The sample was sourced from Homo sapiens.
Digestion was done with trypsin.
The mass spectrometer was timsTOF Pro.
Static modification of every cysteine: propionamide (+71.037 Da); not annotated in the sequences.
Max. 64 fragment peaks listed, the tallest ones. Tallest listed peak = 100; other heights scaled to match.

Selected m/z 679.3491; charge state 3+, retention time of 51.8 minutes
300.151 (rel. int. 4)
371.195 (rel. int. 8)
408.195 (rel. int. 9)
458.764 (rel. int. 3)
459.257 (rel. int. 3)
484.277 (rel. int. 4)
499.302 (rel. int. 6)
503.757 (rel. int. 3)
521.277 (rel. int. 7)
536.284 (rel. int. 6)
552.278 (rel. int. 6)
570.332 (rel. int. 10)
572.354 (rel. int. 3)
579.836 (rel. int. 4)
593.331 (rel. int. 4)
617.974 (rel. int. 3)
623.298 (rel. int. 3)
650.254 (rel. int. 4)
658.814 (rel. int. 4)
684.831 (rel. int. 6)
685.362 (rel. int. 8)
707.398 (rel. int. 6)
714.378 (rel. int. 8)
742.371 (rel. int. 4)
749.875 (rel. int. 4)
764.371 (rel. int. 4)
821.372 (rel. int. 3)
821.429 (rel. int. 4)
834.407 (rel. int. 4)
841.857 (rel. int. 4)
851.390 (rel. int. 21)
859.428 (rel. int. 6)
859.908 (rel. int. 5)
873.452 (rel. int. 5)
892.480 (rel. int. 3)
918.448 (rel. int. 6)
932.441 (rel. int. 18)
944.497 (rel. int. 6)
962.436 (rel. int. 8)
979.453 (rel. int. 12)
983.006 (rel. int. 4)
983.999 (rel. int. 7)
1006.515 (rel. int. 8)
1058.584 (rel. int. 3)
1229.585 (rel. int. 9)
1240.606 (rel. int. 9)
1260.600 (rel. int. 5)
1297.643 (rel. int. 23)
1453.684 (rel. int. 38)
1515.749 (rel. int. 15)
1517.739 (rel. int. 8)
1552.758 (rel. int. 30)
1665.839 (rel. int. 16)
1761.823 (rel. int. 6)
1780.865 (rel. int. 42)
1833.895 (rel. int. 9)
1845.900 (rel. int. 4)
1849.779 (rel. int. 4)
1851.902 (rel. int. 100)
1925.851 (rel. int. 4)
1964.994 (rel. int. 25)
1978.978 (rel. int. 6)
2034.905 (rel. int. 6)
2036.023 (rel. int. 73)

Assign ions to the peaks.
408.195 -> y3+ +CSK; 521.277 -> y4+ +L; 764.371 -> y6+ +NE; 851.390 -> y7+ +S; 979.453 -> y8+ +Q; 1229.585 -> y10+ +HI; 658.814 -> y11++ +S; 1453.684 -> y12+ +H; 1552.758 -> y13+ +V; 1665.839 -> y14+ +L; 1780.865 -> y15+ +D; 1851.902 -> y16+ +A; 617.974 -> y16+++; 1964.994 -> y17+ +L; 983.006 -> y17++; 371.195 -> b4+; 484.277 -> b5+ +L; 944.497 -> b9+; 593.331 -> b11++ +IQ; 1515.749 -> b14+ +SNE; 962.436 -> y8-NH3+; 1833.895 -> y16-H2O+; 749.875 -> b14-NH3++; 2036.023 -> p+

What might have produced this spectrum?
ALADLVHSHIQSNELCSK
Probability correct: 99%
Also possible: n/a